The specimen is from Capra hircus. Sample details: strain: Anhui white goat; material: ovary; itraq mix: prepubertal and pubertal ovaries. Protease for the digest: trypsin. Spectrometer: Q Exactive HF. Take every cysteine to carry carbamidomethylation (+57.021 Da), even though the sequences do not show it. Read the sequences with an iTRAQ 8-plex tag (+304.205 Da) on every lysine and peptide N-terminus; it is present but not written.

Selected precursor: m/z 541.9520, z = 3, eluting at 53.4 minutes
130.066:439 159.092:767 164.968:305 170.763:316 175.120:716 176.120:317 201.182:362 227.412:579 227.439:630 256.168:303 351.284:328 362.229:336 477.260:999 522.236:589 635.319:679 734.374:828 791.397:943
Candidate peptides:
- GDWAGVVLSMER	almost certain
PTMs: only the fixed ones
Molecular formula: C64[13C]7H114N19[15N]O21S
Theoretical neutral mass: 1622.8393 Da
Precursor error: -3.2 ppm
Share of listed intensity explained: 62%
Cleavages seen: 7 of 11
Taxon: Capra hircus
Peaks accounted for:
- imm. W, 159.092
- y1, 175.120
- b1, 362.229
- b2, 477.260
- y4, 522.236
- y5, 635.319
- b4, 734.374
- b5, 791.397